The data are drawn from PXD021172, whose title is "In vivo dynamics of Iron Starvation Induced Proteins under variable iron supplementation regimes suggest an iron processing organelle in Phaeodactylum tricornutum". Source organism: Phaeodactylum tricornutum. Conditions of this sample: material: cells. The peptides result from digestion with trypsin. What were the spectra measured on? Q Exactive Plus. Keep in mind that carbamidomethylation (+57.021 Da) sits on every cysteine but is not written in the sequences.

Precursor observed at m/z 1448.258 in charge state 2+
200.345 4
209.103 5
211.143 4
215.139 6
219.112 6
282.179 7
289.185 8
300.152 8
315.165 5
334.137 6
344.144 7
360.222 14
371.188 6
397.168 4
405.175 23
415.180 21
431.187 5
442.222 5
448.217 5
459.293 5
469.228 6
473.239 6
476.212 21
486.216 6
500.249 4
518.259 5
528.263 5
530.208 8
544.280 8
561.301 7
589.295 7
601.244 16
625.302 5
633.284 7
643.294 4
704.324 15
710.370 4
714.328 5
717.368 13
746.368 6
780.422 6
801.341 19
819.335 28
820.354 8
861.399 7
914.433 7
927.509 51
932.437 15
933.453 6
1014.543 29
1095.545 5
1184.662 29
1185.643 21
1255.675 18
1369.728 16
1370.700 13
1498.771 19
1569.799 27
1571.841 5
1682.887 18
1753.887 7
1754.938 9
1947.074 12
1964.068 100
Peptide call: AFADALDDIPLALAENAGLSPIEEVAAAK (almost certain)
Modified residues: none
Chemical formula: C129H207N31O44
Bonds covered: 17 of 28
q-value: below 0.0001
From protein: T-complex protein 1 subunit epsilon (PHATRDRAFT_21430, B7G2T8)
Protein positions: 446-474
Taxon: Phaeodactylum tricornutum
Precursor neutral mass: 2894.501 Da
Assignments:
211.143 IP internal
219.112 b(2)
282.179 PLA internal
289.185 y(3)
300.152 DAL internal
334.137 FAD internal
344.144 LDD internal
360.222 y(4)
371.188 ADAL internal
405.175 b(4)
415.180 DALD internal
448.217 a(5)
459.293 y(5)
469.228 PIEE internal
476.212 b(5)
561.301 a(6)
589.295 b(6)
704.324 b(7)
717.368 y(7)
801.341 b(8)-H2O
914.433 b(9)-H2O
927.509 y(9)
932.437 b(9)
1014.543 y(10)
1255.675 y(13)
1369.728 y(14)
1498.771 y(15)
1569.799 y(16)
1682.887 y(17)
1964.068 y(20)